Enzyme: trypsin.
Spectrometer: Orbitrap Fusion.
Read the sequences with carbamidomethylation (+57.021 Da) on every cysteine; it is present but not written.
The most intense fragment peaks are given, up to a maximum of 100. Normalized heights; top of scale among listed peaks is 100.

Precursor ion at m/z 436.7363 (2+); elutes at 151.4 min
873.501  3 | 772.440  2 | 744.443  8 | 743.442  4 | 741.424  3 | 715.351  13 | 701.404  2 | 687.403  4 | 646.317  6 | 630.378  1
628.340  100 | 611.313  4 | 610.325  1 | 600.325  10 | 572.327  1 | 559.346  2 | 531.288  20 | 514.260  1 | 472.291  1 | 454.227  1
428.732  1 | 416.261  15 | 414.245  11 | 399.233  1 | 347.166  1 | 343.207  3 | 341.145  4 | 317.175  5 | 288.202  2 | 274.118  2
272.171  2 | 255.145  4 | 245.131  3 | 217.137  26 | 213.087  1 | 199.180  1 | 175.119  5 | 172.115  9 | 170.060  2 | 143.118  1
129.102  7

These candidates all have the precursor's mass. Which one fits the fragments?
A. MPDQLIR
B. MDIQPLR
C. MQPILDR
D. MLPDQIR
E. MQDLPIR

Option D.

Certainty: 0.99
Interpreted peaks:
- 628.340: y(5)
- 217.137: a(2)
- 531.288: y(4)
- 416.261: y(3)
- 175.119: y(1)
- 611.313: y(5)-17
- 341.145: int PDQ
- 741.424: y(6)
- 245.131: b(2)
- 288.202: y(2)
- 514.260: y(4)-17
- 213.087: int PD
- 454.227: int LPDQ
- 399.233: y(3)-17
- 610.325: y(5)-18